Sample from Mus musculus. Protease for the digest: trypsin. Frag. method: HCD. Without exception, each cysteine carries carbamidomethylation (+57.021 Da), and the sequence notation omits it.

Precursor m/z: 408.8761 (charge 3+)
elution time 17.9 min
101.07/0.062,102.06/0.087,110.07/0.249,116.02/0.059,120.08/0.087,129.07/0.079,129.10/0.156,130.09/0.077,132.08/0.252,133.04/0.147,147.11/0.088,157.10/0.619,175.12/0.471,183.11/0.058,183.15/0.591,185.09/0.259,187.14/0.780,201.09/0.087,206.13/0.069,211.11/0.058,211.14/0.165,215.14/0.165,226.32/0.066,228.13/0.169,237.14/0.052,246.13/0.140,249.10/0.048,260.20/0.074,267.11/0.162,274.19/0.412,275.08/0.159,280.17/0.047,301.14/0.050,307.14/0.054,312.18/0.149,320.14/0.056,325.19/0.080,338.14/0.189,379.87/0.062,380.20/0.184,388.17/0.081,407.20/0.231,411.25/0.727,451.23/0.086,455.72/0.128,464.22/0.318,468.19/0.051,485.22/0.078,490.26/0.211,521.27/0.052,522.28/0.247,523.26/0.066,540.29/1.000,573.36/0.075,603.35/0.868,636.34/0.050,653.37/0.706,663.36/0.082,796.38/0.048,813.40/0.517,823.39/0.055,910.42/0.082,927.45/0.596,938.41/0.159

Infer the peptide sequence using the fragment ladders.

The precursor sits at m/z 408.8761 with charge 3+, so the neutral mass is 1223.606 Da.

y series, reading in from the C-terminus, initial value water plus a proton (19.018):
y1 175.12: +156.10 = R
y2 274.19: +99.07 = V
y3 411.25: +137.06 = H
y4 540.29: +129.04 = E
y5 653.37: +113.08 = L/I
y6 813.40: +160.03 = C(+57.02)
y7 927.45: +114.05 = N
Intact peptide (MH+) less the final y ion: 297.16 = an unresolved gap

Putting the steps together: {297.16}NCLEHVR. This is not a full sequence. L is written for L/I.

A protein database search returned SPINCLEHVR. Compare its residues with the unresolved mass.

SPI accounts for the 297.16 gap (calc. 297.169).
The whole peptide comes to 1223.608 Da, against 1223.606 measured.

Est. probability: 0.99
Labelled peaks:
ion	m/z
imm. E	102.06
imm. H	110.07
imm. C(cam)	133.04
a2	157.10
y1	175.12
internal PI-CO	183.15
b2	185.09
y3(2+)	206.13
internal PI	211.14
internal IN	228.13
internal HV	237.14
internal EH-H2O	249.10
internal EH	267.11
y2	274.19
internal NC	275.08
b3-H2O	280.17
internal PIN	325.19
y9(3+)	379.87
internal INC	388.17
y6(2+)	407.20
y3	411.25
y7-NH3(2+)	455.72
y7(2+)	464.22
internal PINC	485.22
y4-H2O	522.28
y4-NH3	523.26
y4	540.29
y5-NH3	636.34
y5	653.37
y6	813.40
y7-NH3	910.42
y7	927.45